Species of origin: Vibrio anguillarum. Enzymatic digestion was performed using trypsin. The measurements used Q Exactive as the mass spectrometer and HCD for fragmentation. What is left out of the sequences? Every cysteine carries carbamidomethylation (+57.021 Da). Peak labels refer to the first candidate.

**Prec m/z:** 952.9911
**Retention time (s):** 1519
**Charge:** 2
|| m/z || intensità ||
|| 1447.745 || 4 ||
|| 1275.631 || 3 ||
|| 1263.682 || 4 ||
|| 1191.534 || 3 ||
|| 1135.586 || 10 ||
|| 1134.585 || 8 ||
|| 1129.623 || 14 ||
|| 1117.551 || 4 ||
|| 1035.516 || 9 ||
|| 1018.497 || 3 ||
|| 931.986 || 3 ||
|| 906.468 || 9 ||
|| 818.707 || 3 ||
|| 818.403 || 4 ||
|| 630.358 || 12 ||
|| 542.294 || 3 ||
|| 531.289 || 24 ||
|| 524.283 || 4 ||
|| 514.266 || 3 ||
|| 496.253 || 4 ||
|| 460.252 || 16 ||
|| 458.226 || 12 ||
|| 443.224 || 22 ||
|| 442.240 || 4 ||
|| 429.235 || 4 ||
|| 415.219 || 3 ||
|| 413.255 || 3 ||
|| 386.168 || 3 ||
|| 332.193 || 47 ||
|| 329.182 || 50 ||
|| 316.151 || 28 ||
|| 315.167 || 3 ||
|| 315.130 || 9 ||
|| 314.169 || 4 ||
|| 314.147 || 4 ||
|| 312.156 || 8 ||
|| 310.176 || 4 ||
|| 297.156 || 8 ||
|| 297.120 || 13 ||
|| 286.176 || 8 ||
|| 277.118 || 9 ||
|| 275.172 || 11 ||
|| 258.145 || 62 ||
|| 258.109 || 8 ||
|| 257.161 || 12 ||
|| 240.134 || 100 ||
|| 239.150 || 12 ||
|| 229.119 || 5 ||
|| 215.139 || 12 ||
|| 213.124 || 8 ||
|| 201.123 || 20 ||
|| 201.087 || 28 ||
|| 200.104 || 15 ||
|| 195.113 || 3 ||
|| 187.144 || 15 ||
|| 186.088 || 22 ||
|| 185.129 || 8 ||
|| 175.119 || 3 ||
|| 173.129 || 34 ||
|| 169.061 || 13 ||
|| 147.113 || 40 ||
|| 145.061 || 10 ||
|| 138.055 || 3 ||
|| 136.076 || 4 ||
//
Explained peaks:
  147.113 y1 +K
  275.172 y2 +Q
  332.193 y3 +G
  460.252 y4 +Q
  531.289 y5 +A
  630.358 y6 +V
  906.468 y8 +FE
  1035.516 y9 +E
  1134.585 y10 +V
  1447.745 y13 +GQK
  145.061 b1 +[+43.0058]-T
  258.145 b2 +L
  329.182 b3 +A
  458.226 b4 +E
  1275.631 b11
  257.161 y2-H2O
  315.167 y3-NH3
  442.240 y4-H2O
  443.224 y4-NH3
  514.266 y5-NH3
  1117.551 y10-NH3
  240.134 b2-H2O
  185.129 internal LA
  186.088 internal GQ
  200.104 internal AQ
  201.087 internal AE
  201.123 internal VE-CO
  229.119 internal VE
  258.109 internal AEG
  277.118 internal EF
  297.120 internal EGQ-H2O
  314.147 internal QGQ
  314.169 internal LAE
  315.130 internal EGQ
  386.168 internal AEGQ
  1135.586 y10 13C
Leading candidate: [+43.0058]-TLAEGQKVEFEVAQGQK
Confidence: 0.90
PTMs: carbamylation on the N-terminus; Formula: C82H133N23O29; Precursor mass error: +1.9 ppm; Order not shown by the fragments: G5-K7, F10-E11